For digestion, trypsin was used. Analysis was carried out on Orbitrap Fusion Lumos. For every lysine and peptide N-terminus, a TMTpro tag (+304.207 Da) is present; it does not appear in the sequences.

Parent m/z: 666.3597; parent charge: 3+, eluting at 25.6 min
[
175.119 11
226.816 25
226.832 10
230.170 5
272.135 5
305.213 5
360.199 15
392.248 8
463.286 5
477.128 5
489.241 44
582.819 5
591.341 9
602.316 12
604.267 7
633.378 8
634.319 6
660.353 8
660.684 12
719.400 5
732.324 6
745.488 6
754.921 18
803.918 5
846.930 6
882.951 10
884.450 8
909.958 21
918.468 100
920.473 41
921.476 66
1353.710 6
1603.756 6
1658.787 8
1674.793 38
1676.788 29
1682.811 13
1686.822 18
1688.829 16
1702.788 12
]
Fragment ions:
175.119 → y1 +R
360.199 → y3 +AN
489.241 → y4 +E
604.267 → y5 +D
732.324 → y6 +Q
582.819 → y7++ +K
392.248 → b1 +S
463.286 → b2 +A
591.341 → b3 +Q
719.400 → b4 +Q
633.378 → b6++ +NK
754.921 → b8++ +QD
272.135 → y2-NH3
660.353 → precursor-H2O+++
660.684 → precursor-NH3+++
305.213 → cleaved tag
Peptide: SAQQNKQDEANR [firm, 99%]
Chemical formula: C69[13C]14H139N23[15N]4O29; Monoisotopic mass: 1996.0583 Da; Intensity explained: 26%; Backbone bonds with an ion: 10 of 11; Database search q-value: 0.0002